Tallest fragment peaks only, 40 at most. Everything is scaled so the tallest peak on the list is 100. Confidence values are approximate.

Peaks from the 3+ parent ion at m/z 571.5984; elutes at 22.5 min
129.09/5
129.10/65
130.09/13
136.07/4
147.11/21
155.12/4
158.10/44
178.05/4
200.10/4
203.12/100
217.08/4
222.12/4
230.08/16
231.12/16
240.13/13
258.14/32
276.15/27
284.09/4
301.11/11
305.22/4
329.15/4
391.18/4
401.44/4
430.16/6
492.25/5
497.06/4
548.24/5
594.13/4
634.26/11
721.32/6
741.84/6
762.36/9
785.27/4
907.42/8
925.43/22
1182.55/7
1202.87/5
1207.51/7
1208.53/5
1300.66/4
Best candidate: MVNDAEKYKNEDEK
How sure: very high
Theoretical neutral mass: 1711.7723 Da; Precursor mass error: +0.6 ppm; Intensity explained: 73%; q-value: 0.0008; Protein: Heat shock 70 kDa protein cognate 4 (A0A8R2A5A3); Precursor neutral mass: 1711.773 Da; Residues the ladder does not order: M1-V2, N3-A5, E6-K7, N10-E11
Annotation: y1-H2O at 129.10; y1-NH3 at 130.09; Imm-Y at 136.07; y1 at 147.11; a2 at 203.12; internal-ND at 230.08; b2 at 231.12; y2-H2O at 258.14; y2 at 276.15; internal-NDA at 301.11; internal-VND at 329.15; y3 at 391.18; internal-NDAE at 430.16; y5 at 634.26; y12++ at 741.84; y6 at 762.36; y7-H2O at 907.42; y7 at 925.43; y9 at 1182.55

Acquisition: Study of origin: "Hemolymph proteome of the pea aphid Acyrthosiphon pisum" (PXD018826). The sample under study is from Acyrthosiphon pisum. Experimental condition: strain: LL01; material: hemolymph; extract: hemolymph supernatant, 2D gel spot, trypsin digest; fraction: 2D gel spot 7. Digestion: trypsin. Mass spectrometer used: Q Exactive.